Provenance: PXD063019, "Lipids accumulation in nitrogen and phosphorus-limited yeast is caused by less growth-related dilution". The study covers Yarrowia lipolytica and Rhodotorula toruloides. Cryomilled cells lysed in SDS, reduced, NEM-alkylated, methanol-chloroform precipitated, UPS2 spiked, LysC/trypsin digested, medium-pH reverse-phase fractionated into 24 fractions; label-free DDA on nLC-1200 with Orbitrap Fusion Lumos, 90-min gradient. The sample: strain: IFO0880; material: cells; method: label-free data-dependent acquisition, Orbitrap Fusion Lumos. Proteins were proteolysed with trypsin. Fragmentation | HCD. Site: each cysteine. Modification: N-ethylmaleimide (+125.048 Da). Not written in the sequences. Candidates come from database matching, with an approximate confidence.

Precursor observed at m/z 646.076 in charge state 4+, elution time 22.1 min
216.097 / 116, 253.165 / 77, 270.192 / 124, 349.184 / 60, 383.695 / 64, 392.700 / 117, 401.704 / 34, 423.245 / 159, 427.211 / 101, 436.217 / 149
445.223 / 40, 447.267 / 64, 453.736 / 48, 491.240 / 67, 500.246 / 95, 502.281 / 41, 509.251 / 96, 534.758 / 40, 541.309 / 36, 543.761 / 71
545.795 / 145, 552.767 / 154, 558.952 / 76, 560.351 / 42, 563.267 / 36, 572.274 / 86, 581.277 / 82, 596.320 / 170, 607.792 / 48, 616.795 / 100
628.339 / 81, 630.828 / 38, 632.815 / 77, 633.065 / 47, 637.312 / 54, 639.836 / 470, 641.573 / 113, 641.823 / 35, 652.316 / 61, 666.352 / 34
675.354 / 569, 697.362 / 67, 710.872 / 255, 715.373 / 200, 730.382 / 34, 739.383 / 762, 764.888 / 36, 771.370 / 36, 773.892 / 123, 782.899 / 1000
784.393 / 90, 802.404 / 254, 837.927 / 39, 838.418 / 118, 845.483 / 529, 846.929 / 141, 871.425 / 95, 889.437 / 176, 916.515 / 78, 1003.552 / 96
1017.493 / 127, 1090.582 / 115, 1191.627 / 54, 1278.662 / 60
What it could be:
1. LRPSSSSSSQSGAASTSSAPSTLSGRK, high
Modified residues: none; Calculated monoisotopic mass: 2580.2739 Da; Bond coverage: 18 of 26; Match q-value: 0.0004; Precursor neutral mass: 2580.275 Da; Order not fixed by the main ion series: L1-R2, P3-S5, P20-T22, S24-K27
Ions assigned:
447.267 → y4
560.351 → y5
845.483 → y8
423.245 → y8++
916.515 → y9
1003.552 → y10
502.281 → y10++
1090.582 → y11
545.795 → y11++
1191.627 → y12
596.320 → y12++
1278.662 → y13
639.836 → y13++
675.354 → y14++
710.872 → y15++
739.383 → y16++
782.899 → y17++
846.929 → y18++
771.370 → y25+++
270.192 → b2
541.309 → b5
628.339 → b6
715.373 → b7
802.404 → b8
401.704 → b8++
889.437 → b9
445.223 → b9++
1017.493 → b10
509.251 → b10++
552.767 → b11++
581.277 → b12++
616.795 → b13++
652.316 → b14++
630.828 → y13-H2O++
666.352 → y14-H2O++
730.382 → y16-H2O++
773.892 → y17-H2O++
837.927 → y18-H2O++
838.418 → y18-NH3++
253.165 → b2-NH3
697.362 → b7-H2O
349.184 → b7-H2O++
784.393 → b8-H2O
392.700 → b8-H2O++
871.425 → b9-H2O
436.217 → b9-H2O++
500.246 → b10-H2O++
543.761 → b11-H2O++
572.274 → b12-H2O++
607.792 → b13-H2O++
641.573 → precursor-H2O++++
641.823 → precursor-NH3++++
216.097 → int SQ